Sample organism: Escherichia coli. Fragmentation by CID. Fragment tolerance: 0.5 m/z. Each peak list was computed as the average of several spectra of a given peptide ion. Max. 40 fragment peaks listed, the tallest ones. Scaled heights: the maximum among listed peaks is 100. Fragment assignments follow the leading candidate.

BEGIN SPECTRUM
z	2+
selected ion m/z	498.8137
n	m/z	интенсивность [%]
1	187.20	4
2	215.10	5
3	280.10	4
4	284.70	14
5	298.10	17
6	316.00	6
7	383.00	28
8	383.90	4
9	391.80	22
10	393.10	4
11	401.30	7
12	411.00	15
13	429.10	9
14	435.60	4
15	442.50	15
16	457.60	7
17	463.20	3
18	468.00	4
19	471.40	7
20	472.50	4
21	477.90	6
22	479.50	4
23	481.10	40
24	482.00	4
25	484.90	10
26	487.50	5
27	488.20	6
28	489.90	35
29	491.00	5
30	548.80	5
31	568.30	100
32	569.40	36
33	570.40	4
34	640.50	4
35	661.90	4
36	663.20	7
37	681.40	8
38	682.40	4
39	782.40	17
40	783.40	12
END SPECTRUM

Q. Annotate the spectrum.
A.
- y5+, 568.30
- y5+ iso1, 569.40
- p-H2O++, 489.90
- y7++, 391.80
- y7+, 782.40
- b3-H2O+, 298.10
- y8++, 442.50
- y5++, 284.70
- b4+, 429.10
- y6+, 681.40
- y4+, 471.40
- b3+, 316.00
- b2+, 215.10
- y6+ iso1, 682.40
- a2+, 187.20

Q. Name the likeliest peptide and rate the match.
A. ITTLPPAKR (99%)

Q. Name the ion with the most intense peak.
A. The ion y5+ accounts for m/z 568.30: the last 5 residues (PPAKR), charge 1+.

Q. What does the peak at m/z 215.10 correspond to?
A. That peak, m/z 215.10, is b2+: the first 2 residues (IT), charge 1+.